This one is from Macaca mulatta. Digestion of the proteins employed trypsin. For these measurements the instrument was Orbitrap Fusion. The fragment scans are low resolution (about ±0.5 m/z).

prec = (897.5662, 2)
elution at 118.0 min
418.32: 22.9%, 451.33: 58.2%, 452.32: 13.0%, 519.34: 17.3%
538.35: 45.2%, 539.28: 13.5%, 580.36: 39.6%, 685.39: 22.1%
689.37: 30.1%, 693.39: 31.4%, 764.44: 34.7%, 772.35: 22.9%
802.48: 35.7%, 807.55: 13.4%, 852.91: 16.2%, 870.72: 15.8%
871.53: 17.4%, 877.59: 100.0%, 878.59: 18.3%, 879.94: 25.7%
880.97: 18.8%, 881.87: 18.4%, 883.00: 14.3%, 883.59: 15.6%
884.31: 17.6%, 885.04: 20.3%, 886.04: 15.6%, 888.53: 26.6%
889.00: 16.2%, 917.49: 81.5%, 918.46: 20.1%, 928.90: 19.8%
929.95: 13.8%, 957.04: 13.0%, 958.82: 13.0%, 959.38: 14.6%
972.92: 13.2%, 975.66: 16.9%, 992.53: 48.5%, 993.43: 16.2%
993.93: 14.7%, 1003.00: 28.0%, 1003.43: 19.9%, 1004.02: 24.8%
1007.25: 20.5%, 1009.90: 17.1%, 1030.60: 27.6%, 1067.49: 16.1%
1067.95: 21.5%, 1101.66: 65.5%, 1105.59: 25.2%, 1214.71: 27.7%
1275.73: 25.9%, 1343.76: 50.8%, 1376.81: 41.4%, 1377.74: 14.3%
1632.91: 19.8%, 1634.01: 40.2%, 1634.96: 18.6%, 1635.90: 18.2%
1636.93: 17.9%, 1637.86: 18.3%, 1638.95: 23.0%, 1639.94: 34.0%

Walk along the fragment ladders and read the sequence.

Precursor: m/z 897.5662; charge: 2+; neutral mass: 1793.118 Da.

y ladder from the C-terminus, baseline water + proton = 19.018:
y1 451.33: +432.31 = K(+304.21)
y2 580.36: +129.03 = E
y3 693.39: +113.03 = L/I
y4 764.44: +71.05 = A
y5 877.59: +113.15 = L/I
y6 992.53: +114.94 = D
y7 1105.59: +113.06 = L/I
y9 1275.73: +170.14 = a gap that may be A + V, or G + L/I (this step gives no order)
y10 1376.81: +101.08 = T
Beyond the last y ion, up to the whole peptide (MH+): 417.32 = L/I with the terminal +304.21

b series, reading in from the N-terminus, initial value a proton (1.007):
b1 418.32: +417.31 = L/I with the terminal +304.21
b2 519.34: +101.02 = T
b4 689.37: +170.03 = a gap that may be A + V, or G + L/I (this step gives no order)
b5 802.48: +113.11 = L/I
b6 917.49: +115.01 = D
b7 1030.60: +113.11 = L/I
b8 1101.66: +71.06 = A
b9 1214.71: +113.05 = L/I
b10 1343.76: +129.05 = E
From the final b ion to the whole peptide (MH+ minus water): 432.35 = K(+304.21)

Partial sequence: [TMTpro]-LT[gap 170.03]LDLALEK[TMTpro]. Any L could be I.

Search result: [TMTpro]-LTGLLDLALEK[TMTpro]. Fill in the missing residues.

- GL: calculated 170.106, observed 170.03
Whole peptide: calculated 1793.116 Da, measured 1793.118.

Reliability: confident
Assignments:
m/z 418.32: b1
m/z 451.33: y1
m/z 452.32: y1 13C
m/z 519.34: b2
m/z 580.36: y2
m/z 689.37: b4
m/z 693.39: y3
m/z 764.44: y4
m/z 802.48: b5
m/z 877.59: y5
m/z 878.59: y5 13C
m/z 888.53: prec-H2O 2+
m/z 917.49: b6
m/z 918.46: b6 13C
m/z 992.53: y6
m/z 993.43: y6 13C
m/z 1030.60: b7
m/z 1101.66: b8
m/z 1105.59: y7
m/z 1214.71: b9
m/z 1275.73: y9
m/z 1343.76: b10
m/z 1376.81: y10
m/z 1377.74: y10 13C